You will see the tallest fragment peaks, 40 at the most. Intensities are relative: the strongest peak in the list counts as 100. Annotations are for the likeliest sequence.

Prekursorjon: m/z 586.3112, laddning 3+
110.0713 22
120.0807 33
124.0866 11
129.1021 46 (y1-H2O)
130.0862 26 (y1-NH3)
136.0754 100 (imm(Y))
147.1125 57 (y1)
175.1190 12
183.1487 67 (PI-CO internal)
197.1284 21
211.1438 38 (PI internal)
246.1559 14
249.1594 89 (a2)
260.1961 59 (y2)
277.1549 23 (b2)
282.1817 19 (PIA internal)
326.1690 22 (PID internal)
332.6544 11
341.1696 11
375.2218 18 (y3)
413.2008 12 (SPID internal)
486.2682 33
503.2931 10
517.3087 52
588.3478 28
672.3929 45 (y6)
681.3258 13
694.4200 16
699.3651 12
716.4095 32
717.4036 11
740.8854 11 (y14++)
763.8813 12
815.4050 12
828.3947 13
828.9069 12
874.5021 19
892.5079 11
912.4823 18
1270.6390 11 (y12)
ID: LYPIANGNNQSPIDIK
Assignment confidence: 0.90
PTMs: none | Chemical formula: C78H125N21O25 | Calculated mass: 1755.9155 Da | Error: -2.1 ppm | Intensity explained: 59% | Cleavages seen: 6 of 15 | Source protein: Carbonic anhydrase 1 (Ca1, P13634) | Precursor neutral mass: 1755.912 Da

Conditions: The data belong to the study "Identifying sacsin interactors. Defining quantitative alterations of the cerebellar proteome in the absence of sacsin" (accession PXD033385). Species in the dataset: Homo sapiens and Mus musculus. Proteins were subjected to digestion with trypsin. Which fragmentation method? HCD.